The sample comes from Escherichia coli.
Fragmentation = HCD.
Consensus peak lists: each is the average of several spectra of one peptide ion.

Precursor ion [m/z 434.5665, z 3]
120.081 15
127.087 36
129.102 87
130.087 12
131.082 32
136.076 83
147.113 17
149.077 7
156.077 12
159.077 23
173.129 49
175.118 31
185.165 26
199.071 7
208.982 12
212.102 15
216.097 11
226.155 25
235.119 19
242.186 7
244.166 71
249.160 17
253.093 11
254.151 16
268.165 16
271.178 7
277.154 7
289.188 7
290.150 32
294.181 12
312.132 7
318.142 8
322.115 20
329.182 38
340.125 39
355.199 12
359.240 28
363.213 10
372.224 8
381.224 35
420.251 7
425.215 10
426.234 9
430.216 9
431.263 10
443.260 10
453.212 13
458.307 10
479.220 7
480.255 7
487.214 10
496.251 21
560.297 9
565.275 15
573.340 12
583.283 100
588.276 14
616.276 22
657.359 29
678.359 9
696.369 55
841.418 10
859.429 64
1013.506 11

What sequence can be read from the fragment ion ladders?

The precursor at m/z 434.5665 with charge 3+ has a neutral mass of 1300.678 Da.

For the y series, read from the C-terminus and start from water plus a proton (19.018):
y1 147.113: +128.095 = K
y2 244.166: +97.053 = P
y3 381.224: +137.058 = H
y4 496.251: +115.027 = D
y5 583.283: +87.032 = S
y6 696.369: +113.086 = L/I
y7 859.429: +163.060 = Y
From the last y ion up to MH+: 442.26 = residues left unassigned

b ions: N-terminus first, starting mass one proton (1.007):
b2 159.077: +158.070 = a mass that would fit A + S, or G + T
b4 443.260: +284.183 = a mass that would fit K + R

Sequence with mass gaps: [158.070][284.183]YLSDHPK. Read L as L or I.

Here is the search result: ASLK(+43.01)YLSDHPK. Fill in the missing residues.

AS accounts for the 158.070 gap (calc. 158.069).
LK(+43.01) accounts for the 284.183 gap (calc. 284.185).
Whole peptide: calculated 1300.678 Da, measured 1300.678.

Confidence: very likely, 95%
Peaks accounted for:
129.102 y1-H2O
130.087 y1-NH3
131.082 a2
136.076 imm. Y
147.113 y1
159.077 b2
226.155 y2-H2O
235.119 int. HP
244.166 y2
249.160 int. YL-CO
253.093 int. DH
254.151 b3-H2O
277.154 int. YL
322.115 int. SDH-H2O
340.125 int. SDH
363.213 y3-H2O
372.224 int. SLK(+43.01)
381.224 y3
426.234 b4-NH3
430.216 y7^2+
443.260 b4
453.212 int. LSDH
479.220 y4-NH3
496.251 y4
565.275 y5-H2O
583.283 y5
678.359 y6-H2O
696.369 y6
841.418 y7-H2O
859.429 y7
1013.506 y8-NH3